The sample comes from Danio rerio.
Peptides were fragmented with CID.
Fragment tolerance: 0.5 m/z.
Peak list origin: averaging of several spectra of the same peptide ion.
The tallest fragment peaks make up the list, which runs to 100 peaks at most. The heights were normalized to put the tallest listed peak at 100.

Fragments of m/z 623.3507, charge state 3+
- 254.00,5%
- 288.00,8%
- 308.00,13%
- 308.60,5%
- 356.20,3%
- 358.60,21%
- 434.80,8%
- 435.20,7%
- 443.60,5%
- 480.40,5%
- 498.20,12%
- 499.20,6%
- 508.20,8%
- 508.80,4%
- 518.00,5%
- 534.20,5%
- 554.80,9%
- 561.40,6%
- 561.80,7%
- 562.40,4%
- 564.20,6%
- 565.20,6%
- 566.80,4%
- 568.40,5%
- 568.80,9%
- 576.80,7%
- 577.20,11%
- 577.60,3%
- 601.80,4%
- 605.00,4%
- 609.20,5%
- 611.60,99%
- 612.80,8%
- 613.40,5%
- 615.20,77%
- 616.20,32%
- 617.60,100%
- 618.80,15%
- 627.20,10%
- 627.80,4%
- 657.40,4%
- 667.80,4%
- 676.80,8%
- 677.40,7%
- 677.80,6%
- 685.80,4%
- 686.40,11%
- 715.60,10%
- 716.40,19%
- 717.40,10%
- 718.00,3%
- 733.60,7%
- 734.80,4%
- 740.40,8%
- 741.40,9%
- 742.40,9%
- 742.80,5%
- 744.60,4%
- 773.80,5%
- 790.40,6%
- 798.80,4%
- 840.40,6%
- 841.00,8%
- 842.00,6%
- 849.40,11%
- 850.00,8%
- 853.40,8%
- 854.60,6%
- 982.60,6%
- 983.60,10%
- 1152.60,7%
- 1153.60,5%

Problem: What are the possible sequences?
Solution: {"GLTLIEILEGLTPDDIR": "very high, 99%"}

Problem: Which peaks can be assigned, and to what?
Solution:
254.00	b(3)-18
288.00	y(2)
308.00	y(5)^2+
358.60	y(6)^2+
443.60	y(8)^2+
498.20	b(5)
508.20	y(9)^2+
577.20	b(11)^2+
615.20	y(5)
616.20	y(5) 13C
617.60	precursor-18^3+
627.20	b(6) or b(12)^2+
685.80	y(12)^2+
716.40	y(6)
717.40	y(6) 13C
740.40	b(7)
742.40	y(13)^2+
798.80	y(14)^2+
849.40	y(15)^2+
853.40	b(8)
982.60	b(9)
1152.60	b(11)
1153.60	b(11) 13C

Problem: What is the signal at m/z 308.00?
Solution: The ion y(5)^2+ accounts for m/z 308.00: the last 5 residues (PDDIR), charge 2+.

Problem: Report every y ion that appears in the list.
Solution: y2, y5, y6, y8, y9, y12, y13, y14 and y15.

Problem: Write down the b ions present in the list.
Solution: b5, b7, b8, b9 and b11.